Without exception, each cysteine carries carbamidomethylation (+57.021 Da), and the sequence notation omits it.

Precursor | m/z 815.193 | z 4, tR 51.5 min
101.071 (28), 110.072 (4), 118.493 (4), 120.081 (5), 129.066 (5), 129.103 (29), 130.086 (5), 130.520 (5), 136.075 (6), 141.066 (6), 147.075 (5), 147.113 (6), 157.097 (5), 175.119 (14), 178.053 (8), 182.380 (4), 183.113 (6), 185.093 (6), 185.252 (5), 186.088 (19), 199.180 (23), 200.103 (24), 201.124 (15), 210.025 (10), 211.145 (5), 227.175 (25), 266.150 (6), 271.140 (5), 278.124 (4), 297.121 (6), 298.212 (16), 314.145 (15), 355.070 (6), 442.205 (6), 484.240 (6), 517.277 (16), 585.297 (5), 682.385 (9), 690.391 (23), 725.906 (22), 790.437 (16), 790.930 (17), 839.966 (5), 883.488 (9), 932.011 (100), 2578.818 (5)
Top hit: ILAAQGQLSAQGGAQPSVEAPAAPRPTATQLTR via the M+1 peak
Posterior probability: 90%
PTMs: none
Share of listed intensity explained: 69%
Organism: Homo sapiens
Matched peaks:
- y18 2+, 932.011
- immonium Q, 101.071
- b2, 227.175
- int. AQ, 200.103
- a2, 199.180
- y13 2+, 690.391
- y14 2+, 725.906
- int. QG, 186.088
- b3, 298.212
- y7, 790.437
- int. LS, 201.124
- int. QGQ, 314.145
- y1, 175.119
- b7, 682.385
- y17 2+, 883.488
- int. PS, 185.093
- int. PSVEA, 484.240
- int. LS-H2O, 183.113
- int. PS-CO, 157.097
- int. GA, 129.066
- int. AAQ, 271.140
- y16 2+, 839.966

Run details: Derived from Homo sapiens. Experimental condition: material: colon tissue; method: LC-MS/MS, Q Exactive HF. Digestion was done with trypsin. Fragmentation: HCD.